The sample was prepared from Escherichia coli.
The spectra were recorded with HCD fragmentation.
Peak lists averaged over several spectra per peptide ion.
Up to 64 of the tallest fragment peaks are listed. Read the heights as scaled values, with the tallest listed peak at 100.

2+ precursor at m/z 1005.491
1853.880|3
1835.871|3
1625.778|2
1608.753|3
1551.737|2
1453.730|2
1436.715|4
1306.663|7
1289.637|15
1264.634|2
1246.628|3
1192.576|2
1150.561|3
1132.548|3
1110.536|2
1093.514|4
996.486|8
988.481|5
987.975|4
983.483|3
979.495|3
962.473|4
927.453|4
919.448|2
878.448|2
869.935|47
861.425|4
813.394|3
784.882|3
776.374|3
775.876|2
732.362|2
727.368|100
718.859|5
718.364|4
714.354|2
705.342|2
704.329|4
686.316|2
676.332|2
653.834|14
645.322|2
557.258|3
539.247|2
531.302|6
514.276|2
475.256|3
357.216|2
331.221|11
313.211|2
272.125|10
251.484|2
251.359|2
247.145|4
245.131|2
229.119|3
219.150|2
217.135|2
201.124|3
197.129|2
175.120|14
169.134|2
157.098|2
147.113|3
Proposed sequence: GVDLGDFPVMTFAEAERR (99%)
Modified residues: none | Cleavages seen: 12 of 17 | Source protein: Aspartate--tRNA ligase (aspS, P21889) | Organism: Escherichia coli
Matched peaks:
175.120	y1
331.221	y2
531.302	y4
878.448	y7
979.495	y8
1110.536	y9
1306.663	y11
653.834	y11^2
1453.730	y12
727.368	y12^2
784.882	y13^2
1625.778	y14
813.394	y14^2
869.935	y15^2
1853.880	y16
927.453	y16^2
157.098	b2
272.125	b3
557.258	b6
704.329	b7
1835.871	b17
313.211	y2-H2O
514.276	y4-NH3
714.354	y6-NH3
861.425	y7-NH3
962.473	y8-NH3
1093.514	y9-NH3
1192.576	y10-NH3
1289.637	y11-NH3
645.322	y11-NH3^2
1436.715	y12-NH3
718.364	y12-H2O^2
718.859	y12-NH3^2
1551.737	y13-NH3
775.876	y13-H2O^2
776.374	y13-NH3^2
1608.753	y14-NH3
539.247	b6-H2O
686.316	b7-H2O
676.332	a7
996.486	p-H2O^2
169.134	internal PV-CO
197.129	internal PV
201.124	internal DL-CO
217.135	internal FP-CO
229.119	internal DL
245.131	internal FP
705.342	b7+i